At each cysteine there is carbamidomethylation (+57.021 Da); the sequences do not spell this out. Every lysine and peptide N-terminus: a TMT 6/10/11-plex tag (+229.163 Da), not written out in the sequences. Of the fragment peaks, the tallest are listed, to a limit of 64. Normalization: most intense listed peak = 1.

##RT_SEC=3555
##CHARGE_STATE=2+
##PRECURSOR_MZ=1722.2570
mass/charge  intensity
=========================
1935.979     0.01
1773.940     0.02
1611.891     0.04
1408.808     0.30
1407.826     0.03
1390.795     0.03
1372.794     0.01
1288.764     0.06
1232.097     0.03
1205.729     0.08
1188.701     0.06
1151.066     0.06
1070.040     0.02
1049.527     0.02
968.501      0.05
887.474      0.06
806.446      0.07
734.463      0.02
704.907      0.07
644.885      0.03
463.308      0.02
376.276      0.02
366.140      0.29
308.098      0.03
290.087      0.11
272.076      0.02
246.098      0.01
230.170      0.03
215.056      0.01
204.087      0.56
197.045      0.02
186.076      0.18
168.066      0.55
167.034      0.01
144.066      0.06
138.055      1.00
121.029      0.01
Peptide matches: {"QN(HexNAc4Hex5NeuGc2)GTLSK picked at isotope +1": "90%"}
Formula: C130[13C]8H230N18[15N]2O79
Calculated monoisotopic mass: 3441.4804 Da
Backbone bonds with an ion: 3 of 6
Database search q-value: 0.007
Measured neutral mass: 3442.499 Da (M+1 peak)
Annotated peaks: ox HexNAc fragment 138.055, ox HexNAc 204.087, ox HexNAc-2H2O 168.066, Y1 1408.808, ox HexHexNAc 366.140, ox HexNAc-H2O 186.076, ox NeuGc-H2O 290.087, Y0 1205.729, Y1²⁺ 704.907, Y2²⁺ 806.446, Y3²⁺ 887.474, ox HexNAc fragment 144.066, Y4²⁺ 968.501, Y2 1611.891, ox NeuGc 308.098, intact tag 230.170, y2 463.308, y1 376.276, Y3 1773.940, Y5²⁺ 1049.527, y5 734.463, Y4 1935.979

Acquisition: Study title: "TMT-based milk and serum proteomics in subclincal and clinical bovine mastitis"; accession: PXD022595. The sample material stems from Bos taurus. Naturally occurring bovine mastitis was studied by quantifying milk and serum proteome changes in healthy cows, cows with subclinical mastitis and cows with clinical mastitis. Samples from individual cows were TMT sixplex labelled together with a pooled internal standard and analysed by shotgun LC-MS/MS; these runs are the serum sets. Sample conditions: material: serum. The protease used was trypsin. The data come from Q Exactive.